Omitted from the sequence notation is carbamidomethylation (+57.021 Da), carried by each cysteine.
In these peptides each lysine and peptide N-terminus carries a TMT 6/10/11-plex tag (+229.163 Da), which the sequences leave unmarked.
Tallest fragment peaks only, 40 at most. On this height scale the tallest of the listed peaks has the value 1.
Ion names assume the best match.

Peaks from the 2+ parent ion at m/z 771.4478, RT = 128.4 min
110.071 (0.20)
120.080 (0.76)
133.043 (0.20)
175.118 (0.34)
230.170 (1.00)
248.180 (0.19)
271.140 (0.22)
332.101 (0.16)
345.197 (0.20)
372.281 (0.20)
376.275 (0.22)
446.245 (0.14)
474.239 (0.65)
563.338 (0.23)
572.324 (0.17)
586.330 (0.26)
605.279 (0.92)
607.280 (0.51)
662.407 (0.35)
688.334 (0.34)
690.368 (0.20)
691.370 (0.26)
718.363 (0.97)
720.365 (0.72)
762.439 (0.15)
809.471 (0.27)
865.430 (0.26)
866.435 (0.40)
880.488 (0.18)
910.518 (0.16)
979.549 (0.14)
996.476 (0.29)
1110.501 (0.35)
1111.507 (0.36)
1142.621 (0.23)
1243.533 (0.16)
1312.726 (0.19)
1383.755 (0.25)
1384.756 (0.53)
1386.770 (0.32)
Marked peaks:
immonium F 120.08
y1 175.12
whole tag 230.17
a2 372.28
b3 563.34
b4 662.41
precursor-H2O++ 762.44
b5 809.47
y8 880.49
b6 910.52
y9 979.55
y10 1142.62
Matches: {"GLYVFTGTSIVR": "99%"}
PTMs: only the fixed ones
Theoretical neutral mass: 1540.8816 Da
Share of listed intensity explained: 29%
Bonds covered: 6 of 11
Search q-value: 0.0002
Observed mass: 1540.881 Da

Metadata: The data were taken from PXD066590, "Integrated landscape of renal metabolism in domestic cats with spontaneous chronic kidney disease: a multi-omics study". Derived from Felis catus. Recorded for this sample: material: kidney cortex. The proteins had been digested by trypsin. What were the spectra measured on? Orbitrap Fusion Lumos.